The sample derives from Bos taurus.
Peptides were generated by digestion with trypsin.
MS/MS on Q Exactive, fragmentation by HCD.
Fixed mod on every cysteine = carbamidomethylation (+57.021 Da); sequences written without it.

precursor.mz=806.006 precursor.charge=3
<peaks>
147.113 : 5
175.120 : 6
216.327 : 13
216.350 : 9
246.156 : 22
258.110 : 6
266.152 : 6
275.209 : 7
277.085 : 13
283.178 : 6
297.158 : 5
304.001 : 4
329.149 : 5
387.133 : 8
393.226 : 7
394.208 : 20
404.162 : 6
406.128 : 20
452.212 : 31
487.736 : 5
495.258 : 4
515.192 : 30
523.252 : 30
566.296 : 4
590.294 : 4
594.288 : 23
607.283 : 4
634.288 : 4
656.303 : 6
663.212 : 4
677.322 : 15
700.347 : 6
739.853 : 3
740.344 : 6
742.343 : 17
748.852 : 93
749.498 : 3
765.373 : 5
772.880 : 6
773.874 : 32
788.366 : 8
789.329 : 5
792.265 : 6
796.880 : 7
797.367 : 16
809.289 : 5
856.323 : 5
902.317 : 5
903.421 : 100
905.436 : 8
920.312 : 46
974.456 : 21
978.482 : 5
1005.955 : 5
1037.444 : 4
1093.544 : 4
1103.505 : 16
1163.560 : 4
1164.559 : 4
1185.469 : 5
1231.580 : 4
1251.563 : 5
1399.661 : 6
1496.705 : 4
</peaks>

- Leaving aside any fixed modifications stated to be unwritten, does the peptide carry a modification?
  Yes. The peptide carries the following: oxidation on M1.

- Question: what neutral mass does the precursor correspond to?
  Neutral mass: 2414.996 Da; formula: (m/z − 1.00728) × 3.

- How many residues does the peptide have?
  It has 21 residues.

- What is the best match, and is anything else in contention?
  M[+15.9949]EEPCEQPPAQEAPESTQDAR, probability 99%

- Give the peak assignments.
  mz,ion
175.120,y1
246.156,y2
590.294,y5
677.322,y6
903.421,y8
452.212,y8++
974.456,y9
487.736,y9++
1103.505,y10
1399.661,y13
1496.705,y14
748.852,y14++
1005.955,y18++
277.085,b2
406.128,b3
663.212,b5
792.265,b6
920.312,b7
1185.469,b10
788.366,y7-H2O
789.329,y7-NH3
607.283,y11-H2O++
739.853,y14-H2O++
740.344,y14-NH3++
856.323,b7-CH4SO
902.317,b7-H2O
258.110,internal EQ
266.152,internal PPA
297.158,internal PAQ
329.149,internal AQE
387.133,internal EPC
394.208,internal QPPA
515.192,internal PCEQ
523.252,internal PPAQE
594.288,internal PPAQEA

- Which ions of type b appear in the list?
  b2, b3, b5, b6, b7 and b10.

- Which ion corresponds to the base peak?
  For m/z 903.421, the assignment is y8: the last 8 residues (PESTQDAR), charge 1+.

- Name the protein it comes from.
  A-kinase anchoring protein 12 (AKAP12, A0A3Q1MSB2), residues 330 to 350.